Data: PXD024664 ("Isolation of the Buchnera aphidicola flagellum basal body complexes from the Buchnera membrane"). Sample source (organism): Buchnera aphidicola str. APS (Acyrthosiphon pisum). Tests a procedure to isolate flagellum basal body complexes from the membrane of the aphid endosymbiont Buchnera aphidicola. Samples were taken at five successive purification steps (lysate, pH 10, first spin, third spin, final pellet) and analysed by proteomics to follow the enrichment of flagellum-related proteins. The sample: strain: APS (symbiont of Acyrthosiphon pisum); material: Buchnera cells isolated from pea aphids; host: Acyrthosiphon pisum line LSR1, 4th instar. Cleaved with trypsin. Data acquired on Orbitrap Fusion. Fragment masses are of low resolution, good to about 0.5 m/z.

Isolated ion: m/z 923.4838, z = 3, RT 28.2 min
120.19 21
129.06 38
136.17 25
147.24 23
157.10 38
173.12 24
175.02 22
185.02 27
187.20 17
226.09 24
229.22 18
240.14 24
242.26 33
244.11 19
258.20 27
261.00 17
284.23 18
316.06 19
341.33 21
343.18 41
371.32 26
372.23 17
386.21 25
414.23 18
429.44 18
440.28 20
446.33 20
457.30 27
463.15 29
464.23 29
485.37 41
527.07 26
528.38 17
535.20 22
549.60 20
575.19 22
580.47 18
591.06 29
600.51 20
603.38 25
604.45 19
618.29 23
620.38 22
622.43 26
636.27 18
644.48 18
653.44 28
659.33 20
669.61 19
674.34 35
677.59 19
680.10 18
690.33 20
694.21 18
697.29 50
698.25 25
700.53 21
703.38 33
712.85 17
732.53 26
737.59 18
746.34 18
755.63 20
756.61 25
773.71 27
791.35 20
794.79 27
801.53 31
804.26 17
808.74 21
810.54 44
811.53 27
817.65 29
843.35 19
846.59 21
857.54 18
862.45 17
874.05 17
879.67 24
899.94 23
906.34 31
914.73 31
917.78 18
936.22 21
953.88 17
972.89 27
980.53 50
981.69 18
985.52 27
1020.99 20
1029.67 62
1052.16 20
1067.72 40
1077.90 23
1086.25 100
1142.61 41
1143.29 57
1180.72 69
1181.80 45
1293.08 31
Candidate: ALGSGVIINADKGYAVTNNHVVENANK
Confidence: almost certain
Modifications: none
Molecular formula: C119H194N36O40
Precursor error: +1.5 ppm
Bond coverage: 11 of 26
Protein match: Probable serine protease do-like (degP, P57322)
Position in protein: 114-140
Stretches of unproven order: A1-L2, S4-G5, A10-V21, N24-N26
Peak assignments:
* 147.24 = y1
* 446.33 = y4
* 575.19 = y5
* 674.34 = y6
* 972.89 = y18(2+)
* 1029.67 = y19(2+)
* 1086.25 = y20(2+)
* 1142.61 = y21(2+)
* 1293.08 = y25(2+)
* 242.26 = b3
* 386.21 = b5
* 485.37 = b6
* 129.06 = y1-H2O
* 580.47 = b7-H2O
* 157.10 = a2
* 917.78 = precursor-H2O(3+)
* 136.17 = Imm-Y